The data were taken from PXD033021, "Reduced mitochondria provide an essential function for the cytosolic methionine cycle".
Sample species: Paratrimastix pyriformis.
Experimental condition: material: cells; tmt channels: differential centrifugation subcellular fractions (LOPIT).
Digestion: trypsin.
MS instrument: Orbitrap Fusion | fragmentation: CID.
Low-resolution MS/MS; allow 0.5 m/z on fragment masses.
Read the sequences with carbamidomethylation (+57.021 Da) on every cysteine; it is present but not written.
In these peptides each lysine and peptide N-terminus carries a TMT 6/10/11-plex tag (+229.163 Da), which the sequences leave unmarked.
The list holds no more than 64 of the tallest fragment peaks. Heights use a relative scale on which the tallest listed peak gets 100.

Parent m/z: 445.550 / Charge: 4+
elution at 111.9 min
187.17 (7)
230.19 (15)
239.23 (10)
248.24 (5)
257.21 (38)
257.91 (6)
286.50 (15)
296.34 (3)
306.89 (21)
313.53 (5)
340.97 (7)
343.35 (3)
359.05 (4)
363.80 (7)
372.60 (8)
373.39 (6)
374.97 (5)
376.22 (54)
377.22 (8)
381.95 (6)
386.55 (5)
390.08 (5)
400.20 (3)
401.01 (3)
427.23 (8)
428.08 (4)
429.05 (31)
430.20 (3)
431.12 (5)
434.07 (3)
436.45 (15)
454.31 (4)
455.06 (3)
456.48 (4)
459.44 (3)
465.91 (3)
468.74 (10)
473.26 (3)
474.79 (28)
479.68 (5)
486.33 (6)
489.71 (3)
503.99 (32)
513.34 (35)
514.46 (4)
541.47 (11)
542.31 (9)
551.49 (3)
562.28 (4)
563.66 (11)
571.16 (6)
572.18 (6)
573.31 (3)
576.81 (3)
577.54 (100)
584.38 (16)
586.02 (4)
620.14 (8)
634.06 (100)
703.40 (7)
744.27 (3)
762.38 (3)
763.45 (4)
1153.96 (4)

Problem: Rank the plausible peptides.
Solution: LLRPVVVFLHK
Conf.: 0.99

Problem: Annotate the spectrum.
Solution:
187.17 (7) n/a
230.19 (15) n/a
239.23 (10) n/a
248.24 (5) n/a
257.21 (38) y2++
257.91 (6) n/a
286.50 (15) n/a
296.34 (3) n/a
306.89 (21) b3++
313.53 (5) n/a
340.97 (7) n/a
343.35 (3) b1
359.05 (4) n/a
363.80 (7) n/a
372.60 (8) n/a
373.39 (6) n/a
374.97 (5) n/a
376.22 (54) y1
377.22 (8) y1 M+1
381.95 (6) n/a
386.55 (5) n/a
390.08 (5) n/a
400.20 (3) n/a
401.01 (3) n/a
427.23 (8) n/a
428.08 (4) n/a
429.05 (31) n/a
430.20 (3) n/a
431.12 (5) n/a
434.07 (3) n/a
436.45 (15) n/a
454.31 (4) b6++
455.06 (3) n/a
456.48 (4) b2
459.44 (3) n/a
465.91 (3) n/a
468.74 (10) b10+++
473.26 (3) n/a
474.79 (28) n/a
479.68 (5) n/a
486.33 (6) y6++
489.71 (3) n/a
503.99 (32) b7++
513.34 (35) y2
514.46 (4) y2 M+1
541.47 (11) n/a
542.31 (9) n/a
551.49 (3) n/a
562.28 (4) n/a
563.66 (11) n/a
571.16 (6) n/a
572.18 (6) n/a
573.31 (3) n/a
576.81 (3) n/a
577.54 (100) b8++
584.38 (16) y8++ or a3
586.02 (4) n/a
620.14 (8) n/a
634.06 (100) b9++
703.40 (7) n/a
744.27 (3) n/a
762.38 (3) n/a
763.45 (4) n/a
1153.96 (4) b8

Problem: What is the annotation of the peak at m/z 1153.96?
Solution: At m/z 1153.96 the ion is b8, which denotes the first 8 residues (LLRPVVVF), charge 1+.

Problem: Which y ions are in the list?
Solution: y1, y2 and y6.

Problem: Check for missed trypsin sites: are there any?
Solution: Zero.